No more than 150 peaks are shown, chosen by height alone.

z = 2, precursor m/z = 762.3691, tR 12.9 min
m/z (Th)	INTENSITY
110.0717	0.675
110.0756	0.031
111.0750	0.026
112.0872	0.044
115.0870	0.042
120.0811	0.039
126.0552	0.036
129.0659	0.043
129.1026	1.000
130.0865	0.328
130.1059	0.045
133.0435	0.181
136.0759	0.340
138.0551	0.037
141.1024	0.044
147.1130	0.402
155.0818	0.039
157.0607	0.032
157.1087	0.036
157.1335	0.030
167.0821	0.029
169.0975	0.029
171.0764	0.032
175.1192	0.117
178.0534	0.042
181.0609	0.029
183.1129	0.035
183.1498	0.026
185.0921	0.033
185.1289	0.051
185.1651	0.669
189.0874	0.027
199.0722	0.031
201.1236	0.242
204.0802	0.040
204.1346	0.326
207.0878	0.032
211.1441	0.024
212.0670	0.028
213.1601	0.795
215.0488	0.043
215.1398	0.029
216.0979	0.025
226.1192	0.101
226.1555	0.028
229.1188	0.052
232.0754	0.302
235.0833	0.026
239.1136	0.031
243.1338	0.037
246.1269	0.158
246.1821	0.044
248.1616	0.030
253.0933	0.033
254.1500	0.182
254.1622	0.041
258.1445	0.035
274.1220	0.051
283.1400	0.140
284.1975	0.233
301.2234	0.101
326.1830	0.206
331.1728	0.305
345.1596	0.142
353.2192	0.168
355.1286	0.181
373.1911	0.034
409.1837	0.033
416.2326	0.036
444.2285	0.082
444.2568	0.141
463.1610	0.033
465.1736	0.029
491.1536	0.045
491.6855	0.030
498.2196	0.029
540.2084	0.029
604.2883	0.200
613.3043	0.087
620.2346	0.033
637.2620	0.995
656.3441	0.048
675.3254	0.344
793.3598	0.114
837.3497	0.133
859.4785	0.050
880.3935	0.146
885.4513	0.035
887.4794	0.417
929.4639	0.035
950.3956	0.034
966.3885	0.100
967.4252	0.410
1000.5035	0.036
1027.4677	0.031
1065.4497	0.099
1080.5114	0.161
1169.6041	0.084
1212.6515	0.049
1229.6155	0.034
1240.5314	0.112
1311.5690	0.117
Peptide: VLAC[+57.0215]ISSRPGQC[+47.9847]GK
Est. probability: 90%
Mods: carbamidomethylation on C4 and trioxidation on C12
Calculated mass: 1522.7232 Da
Precursor error: +0.3 ppm
Matched intensity: 67%
Protein: 40S ribosomal protein S8 (PF3D7_1408600, Q8IM10)
Precursor neutral mass: 1522.724 Da
Residues the ladder does not order: V1-L2, G10-Q11
Ions assigned: 112.0872 imm(R-NH3), 129.1026 y1-H2O, 130.0865 y1-NH3, 130.1059 y1-H2O iso1, 133.0435 imm(C(cam)), 147.1130 y1, 155.0818 internal-PG, 157.1335 internal-LA-CO, 183.1129 internal-IS-H2O, 185.1289 internal-LA, 185.1651 a2, 201.1236 internal-IS, 204.0802 internal-AC[+57.0215]-CO, 204.1346 y2, 213.1601 b2, 232.0754 internal-AC[+57.0215], 246.1269 internal-C[+57.0215]I-CO, 254.1622 internal-RP, 274.1220 internal-C[+57.0215]I, 283.1400 internal-PGQ, 284.1975 b3, 331.1728 internal-SSR, 345.1596 internal-LAC[+57.0215], 355.1286 y3, 416.2326 a4, 444.2285 b4, 444.2568 internal-ISSR, 465.1736 y4-H2O, 491.1536 internal-PGQC[+47.9847]G, 540.2084 y5, 620.2346 y6-NH3, 637.2620 y6, 793.3598 y7, 859.4785 a8, 880.3935 y8, 887.4794 b8, 950.3956 y9-NH3, 967.4252 y9, 1080.5114 y10, 1169.6041 b11, 1240.5314 y11, 1311.5690 y12

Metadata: The material is from Plasmodium falciparum 3D7. Sample details: strain: 3D7; genotype: PfMed31 HA-tagged; treatment: bait: PfMed31-HA. Enzyme used for proteolysis: trypsin. The measurements were made on Q Exactive.